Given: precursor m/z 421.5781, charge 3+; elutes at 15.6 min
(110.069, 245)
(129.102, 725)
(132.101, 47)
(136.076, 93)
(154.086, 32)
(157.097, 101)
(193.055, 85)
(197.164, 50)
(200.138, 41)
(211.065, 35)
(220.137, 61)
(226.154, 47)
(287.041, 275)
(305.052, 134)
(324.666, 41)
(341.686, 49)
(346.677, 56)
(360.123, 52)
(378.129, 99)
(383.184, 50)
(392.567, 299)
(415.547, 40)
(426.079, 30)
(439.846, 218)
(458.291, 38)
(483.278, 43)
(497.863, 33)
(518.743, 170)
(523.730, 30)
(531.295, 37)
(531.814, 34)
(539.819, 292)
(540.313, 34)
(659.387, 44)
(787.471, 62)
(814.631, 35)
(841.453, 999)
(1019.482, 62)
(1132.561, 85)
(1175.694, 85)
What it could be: {"SPYKKKQRDL": "99%"}
Calculated monoisotopic mass: 1261.7143 Da; Error: -1.4 ppm; Explained intensity: 22%; Backbone bonds with an ion: 7 of 9; Observed mass: 1261.712 Da
Peak identities: y9³⁺ (392.567), y8²⁺ (539.819), a2 (157.097), imm(Y) (136.076), y9 (1175.694), y6 (787.471), y1 (132.101), y5 (659.387), y7²⁺ (458.291), y4 (531.295)

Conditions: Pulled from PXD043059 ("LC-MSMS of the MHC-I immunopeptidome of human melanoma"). This sample is of Homo sapiens origin. Sample conditions: extract: MHC class I immunoprecipitated peptides. No protease was used to prepare these peptides. Run on orbitrap.